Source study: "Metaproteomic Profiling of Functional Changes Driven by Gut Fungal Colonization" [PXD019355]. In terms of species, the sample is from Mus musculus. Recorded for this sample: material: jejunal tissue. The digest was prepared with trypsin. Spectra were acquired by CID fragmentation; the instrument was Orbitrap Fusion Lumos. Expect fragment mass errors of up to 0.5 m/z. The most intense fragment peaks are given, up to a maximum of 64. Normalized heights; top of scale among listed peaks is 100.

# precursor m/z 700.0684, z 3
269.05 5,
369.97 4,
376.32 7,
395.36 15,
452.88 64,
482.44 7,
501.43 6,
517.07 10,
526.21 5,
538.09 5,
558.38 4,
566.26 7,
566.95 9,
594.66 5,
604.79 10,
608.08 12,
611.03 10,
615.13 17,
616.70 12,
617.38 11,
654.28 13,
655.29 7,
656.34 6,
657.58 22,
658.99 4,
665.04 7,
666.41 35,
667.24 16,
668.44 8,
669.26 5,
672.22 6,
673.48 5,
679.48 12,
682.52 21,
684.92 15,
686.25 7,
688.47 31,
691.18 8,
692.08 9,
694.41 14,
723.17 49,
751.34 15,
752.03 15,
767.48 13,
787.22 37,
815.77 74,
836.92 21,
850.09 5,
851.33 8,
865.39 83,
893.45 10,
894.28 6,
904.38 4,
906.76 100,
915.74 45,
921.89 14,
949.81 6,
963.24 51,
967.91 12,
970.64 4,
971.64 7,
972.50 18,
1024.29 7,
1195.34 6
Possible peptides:
- [TMT6plex]-SK[TMT6plex]DDQVTVIGAGVTLH | firm
Formula: C86[13C]8H158N22[15N]2O29; Theoretical neutral mass: 2097.1836 Da; Share of listed intensity explained: 63%; Bonds covered: 12 of 15; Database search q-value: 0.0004; Protein match: Transketolase (Tkt, P40142); Location: 498-513; Organism: Mus musculus; Measured neutral mass: 2097.183 Da; Order not shown by the fragments: S1-D3, T7-V8
Interpreted peaks: 269.05 y2, 395.36 b3++, 452.88 b4++, 517.07 b5++, 526.21 y5, 566.26 b6++, 654.28 y7, 657.58 b8-H2O++ or b2-NH3, 666.41 b8++, 694.41 prec-H2O+++, 723.17 b9++, 751.34 b10++, 767.48 y8, 787.22 b11++, 815.77 b12++, 865.39 b13++, 904.38 b4, 906.76 b14-H2O++, 915.74 b14++, 963.24 b15-H2O++, 972.50 b15++